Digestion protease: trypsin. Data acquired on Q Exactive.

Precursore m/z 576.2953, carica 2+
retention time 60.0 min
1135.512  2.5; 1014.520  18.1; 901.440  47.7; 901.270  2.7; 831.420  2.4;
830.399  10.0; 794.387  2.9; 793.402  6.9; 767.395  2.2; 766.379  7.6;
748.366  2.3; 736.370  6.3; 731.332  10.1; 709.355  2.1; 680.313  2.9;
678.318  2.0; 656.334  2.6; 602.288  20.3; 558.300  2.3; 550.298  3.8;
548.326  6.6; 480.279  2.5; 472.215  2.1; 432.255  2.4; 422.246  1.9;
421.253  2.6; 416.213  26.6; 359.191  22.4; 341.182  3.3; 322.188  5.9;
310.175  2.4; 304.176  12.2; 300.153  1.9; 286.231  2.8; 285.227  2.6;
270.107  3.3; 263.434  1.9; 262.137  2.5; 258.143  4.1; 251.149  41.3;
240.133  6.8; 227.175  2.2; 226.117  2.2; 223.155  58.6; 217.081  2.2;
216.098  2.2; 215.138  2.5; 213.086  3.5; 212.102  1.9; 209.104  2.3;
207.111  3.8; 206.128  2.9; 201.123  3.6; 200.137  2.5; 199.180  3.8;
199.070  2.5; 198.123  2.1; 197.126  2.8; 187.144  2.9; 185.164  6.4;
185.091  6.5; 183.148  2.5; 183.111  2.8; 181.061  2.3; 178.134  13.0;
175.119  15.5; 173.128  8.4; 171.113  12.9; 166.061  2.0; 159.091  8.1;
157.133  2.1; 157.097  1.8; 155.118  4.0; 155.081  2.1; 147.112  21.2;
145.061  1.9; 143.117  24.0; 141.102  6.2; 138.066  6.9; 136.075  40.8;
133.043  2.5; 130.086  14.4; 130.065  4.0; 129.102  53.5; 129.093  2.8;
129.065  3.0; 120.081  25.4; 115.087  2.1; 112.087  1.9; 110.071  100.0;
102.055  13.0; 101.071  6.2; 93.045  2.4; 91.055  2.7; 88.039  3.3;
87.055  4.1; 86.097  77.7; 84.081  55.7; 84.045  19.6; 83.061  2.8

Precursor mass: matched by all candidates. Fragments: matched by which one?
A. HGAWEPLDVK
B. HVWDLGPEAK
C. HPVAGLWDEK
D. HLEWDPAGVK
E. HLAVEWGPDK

HLAVEWGPDK (E). Matching b and y ions: 2 for A, 2 for B, 2 for C, 4 for D and 15 for E.

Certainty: 99%
Peak assignments: 147.112 -> y1, 262.137 -> y2, 359.191 -> y3, 416.213 -> y4, 602.288 -> y5, 731.332 -> y6, 830.399 -> y7, 901.440 -> y8, 1014.520 -> y9, 251.149 -> b2, 322.188 -> b3, 421.253 -> b4, 550.298 -> b5, 736.370 -> b6, 793.402 -> b7, 129.102 -> y1-H2O, 130.086 -> y1-NH3, 341.182 -> y3-H2O, 304.176 -> b3-H2O, 223.155 -> a2, 143.117 -> int(AV-CO), 155.081 -> int(GP), 171.113 -> int(AV), 185.091 -> int(PD-CO), 213.086 -> int(PD), 270.107 -> int(GPD), 300.153 -> int(AVE), 472.215 -> int(VEWG), 84.045 -> Imm-E-H2O, 84.081 -> Imm-K-NH3, 86.097 -> Imm-L/I, 88.039 -> Imm-D, 102.055 -> Imm-E, 110.071 -> Imm-H, 159.091 -> Imm-W